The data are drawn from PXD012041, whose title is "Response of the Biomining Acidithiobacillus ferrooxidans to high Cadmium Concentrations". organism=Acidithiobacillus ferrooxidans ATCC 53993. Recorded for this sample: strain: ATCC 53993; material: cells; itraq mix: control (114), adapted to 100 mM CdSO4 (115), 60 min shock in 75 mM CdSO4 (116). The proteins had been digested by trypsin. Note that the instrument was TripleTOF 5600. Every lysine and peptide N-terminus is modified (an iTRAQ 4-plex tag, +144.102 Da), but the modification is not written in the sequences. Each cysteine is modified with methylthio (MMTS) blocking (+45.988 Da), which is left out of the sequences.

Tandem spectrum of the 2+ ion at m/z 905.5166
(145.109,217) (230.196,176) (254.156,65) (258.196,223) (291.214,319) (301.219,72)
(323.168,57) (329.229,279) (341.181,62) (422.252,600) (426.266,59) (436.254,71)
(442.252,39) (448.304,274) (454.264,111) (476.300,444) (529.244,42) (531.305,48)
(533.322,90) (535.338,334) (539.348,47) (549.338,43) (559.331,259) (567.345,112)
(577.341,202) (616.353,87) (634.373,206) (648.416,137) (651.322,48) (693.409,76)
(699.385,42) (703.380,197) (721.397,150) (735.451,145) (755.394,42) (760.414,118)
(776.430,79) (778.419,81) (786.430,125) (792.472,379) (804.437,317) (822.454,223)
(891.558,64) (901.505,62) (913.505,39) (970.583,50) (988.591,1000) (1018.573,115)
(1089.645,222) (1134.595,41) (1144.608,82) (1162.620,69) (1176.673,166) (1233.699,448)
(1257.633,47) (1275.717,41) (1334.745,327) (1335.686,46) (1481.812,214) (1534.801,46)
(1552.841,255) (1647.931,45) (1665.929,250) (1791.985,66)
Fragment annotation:
291.214: y1 +K
422.252: y2 +M
535.338: y3 +I
648.416: y4 +L
735.451: y5 +S
792.472: y6 +G
891.558: y7 +V
988.591: y8 +P
1089.645: y9 +T
1176.673: y10 +S
1233.699: y11 +G
1334.745: y12 +T
1481.812: y13 +F
1552.841: y14 +A
258.196: b1 +I
329.229: b2 +A
476.300: b3 +F
577.341: b4 +T
634.373: b5 +G
721.397: b6 +S
822.454: b7 +T
1018.573: b9 +PV
1162.620: b11 +GS
1275.717: b12 +L
970.583: y8-H2O
559.331: b4-H2O
616.353: b5-H2O
703.380: b6-H2O
804.437: b7-H2O
901.505: b8-H2O
1144.608: b11-H2O
230.196: a1
448.304: a3
693.409: a6
341.181: PVGS internal
454.264: PVGSL internal
567.345: PVGSLI internal
145.109: whole tag
Rank 1: IAFTGSTPVGSLIMK
Probability correct: 99%
Mods: only the fixed ones
Calculated monoisotopic mass: 1809.0314 Da
Bond coverage: 14 of 14
Protein: Aldehyde dehydrogenase (DN052_15155, A0A2W1KBF7)
Protein's organism: Acidithiobacillus ferrooxidans
Measured neutral mass: 1809.019 Da